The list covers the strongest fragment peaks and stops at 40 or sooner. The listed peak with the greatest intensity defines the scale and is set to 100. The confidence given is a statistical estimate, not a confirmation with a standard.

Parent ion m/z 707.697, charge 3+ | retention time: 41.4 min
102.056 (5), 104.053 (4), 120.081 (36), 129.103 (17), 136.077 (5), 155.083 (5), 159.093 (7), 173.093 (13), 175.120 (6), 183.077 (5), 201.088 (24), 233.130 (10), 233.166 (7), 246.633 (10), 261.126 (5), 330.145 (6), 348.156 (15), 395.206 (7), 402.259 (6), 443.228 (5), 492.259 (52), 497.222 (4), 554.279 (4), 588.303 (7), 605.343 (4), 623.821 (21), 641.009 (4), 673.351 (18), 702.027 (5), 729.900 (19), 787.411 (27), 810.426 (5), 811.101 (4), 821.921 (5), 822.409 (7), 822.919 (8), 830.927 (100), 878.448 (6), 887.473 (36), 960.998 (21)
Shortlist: {"EAFLSDIVAHYSSLADRAR": "near certain, 99%"}
Mods: none | Elemental formula: C93H145N27O30 | Matched intensity: 72% | Backbone bonds with an ion: 10 of 18 | Protein: ATP synthase subunit delta (atpH, A0A1M6HNW3) | Location: 87-105 | Stretches of unproven order: E1-A2, V8-A9, H10-Y11, S12-D16, R17-A18
Fragment matches: 175.12: y1 +R, 402.26: y3 +RA, 588.30: y10++, 673.35: y12++ +VA, 729.90: y13++ +I, 787.41: y14++ +D, 830.93: y15++ +S, 887.47: y16++ +L, 961.00: y17++ +F, 641.01: y17+++, 201.09: b2 +EA, 348.16: b3 +F, 623.82: b11++, 821.92: y15-H2O++, 822.41: y15-NH3++, 183.08: b2-H2O, 330.15: b3-H2O, 443.23: b4-H2O, 102.06: a1, 173.09: a2, 702.03: precursor-NH3+++, 120.08: imm. F, 136.08: imm. Y

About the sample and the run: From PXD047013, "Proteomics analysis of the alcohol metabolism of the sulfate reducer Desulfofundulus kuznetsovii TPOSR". Organism of origin: Desulfofundulus sp. TPOSR. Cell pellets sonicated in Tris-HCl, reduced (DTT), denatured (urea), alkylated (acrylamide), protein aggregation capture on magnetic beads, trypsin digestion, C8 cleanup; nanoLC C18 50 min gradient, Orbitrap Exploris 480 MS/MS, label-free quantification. Conditions of this sample: strain: TPOSR (DSM 110707); genome: GCF_011393055.1; material: cells; treatment: lactate (20 mM) as electron donor; time: mid-exponential phase. Enzymatic digestion was performed using trypsin. Measured on Orbitrap Exploris 480 (HCD).